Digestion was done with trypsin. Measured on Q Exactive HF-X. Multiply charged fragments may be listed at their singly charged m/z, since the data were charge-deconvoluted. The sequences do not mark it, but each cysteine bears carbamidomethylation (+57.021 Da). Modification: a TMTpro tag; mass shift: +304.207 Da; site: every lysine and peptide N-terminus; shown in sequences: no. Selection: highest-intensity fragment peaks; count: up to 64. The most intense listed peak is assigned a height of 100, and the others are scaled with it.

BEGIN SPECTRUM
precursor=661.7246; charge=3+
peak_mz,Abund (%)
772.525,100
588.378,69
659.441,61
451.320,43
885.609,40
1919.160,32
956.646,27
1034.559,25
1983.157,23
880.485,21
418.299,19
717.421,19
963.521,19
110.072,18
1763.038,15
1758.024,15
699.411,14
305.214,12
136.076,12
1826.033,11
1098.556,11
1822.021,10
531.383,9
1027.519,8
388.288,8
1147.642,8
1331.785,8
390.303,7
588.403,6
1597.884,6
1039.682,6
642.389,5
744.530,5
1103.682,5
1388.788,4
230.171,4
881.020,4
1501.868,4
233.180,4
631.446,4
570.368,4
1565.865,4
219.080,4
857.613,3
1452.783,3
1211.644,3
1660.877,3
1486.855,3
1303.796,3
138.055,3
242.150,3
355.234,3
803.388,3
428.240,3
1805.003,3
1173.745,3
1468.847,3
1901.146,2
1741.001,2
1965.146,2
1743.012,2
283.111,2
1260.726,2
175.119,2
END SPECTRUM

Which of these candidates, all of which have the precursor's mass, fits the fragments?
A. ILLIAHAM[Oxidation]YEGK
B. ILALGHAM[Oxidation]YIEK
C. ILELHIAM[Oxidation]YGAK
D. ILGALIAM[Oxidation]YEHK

D, peptide ILGALIAM[Oxidation]YEHK.

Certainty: secure
What each peak is:
451.320	y1+
588.378	y2+
717.421	y3+
880.485	y4+
1027.519	y5+
1098.556	y6+
1211.644	y7+
1452.783	y10+
1565.865	y11+
418.299	b1+
531.383	b2+
588.403	b3+
659.441	b4+
772.525	b5+
885.609	b6+
956.646	b7+
1103.682	b8+
570.368	y2-H2O+
699.411	y3-H2O+
963.521	y5-CH4SO+
1034.559	y6-CH4SO+
1147.642	y7-CH4SO+
1260.726	y8-CH4SO+
1388.788	y10-CH4SO+
1501.868	y11-CH4SO+
1039.682	b8-CH4SO+
1331.785	b10-CH4SO+
1468.847	b11-CH4SO+
390.303	a1+
631.446	a4+
744.530	a5+
857.613	a6+
1983.157	p+
219.080	int. AM[Oxidation]
242.150	int. LGA
355.234	int. LGAL
110.072	imm H
136.076	imm Y
305.214	tag ion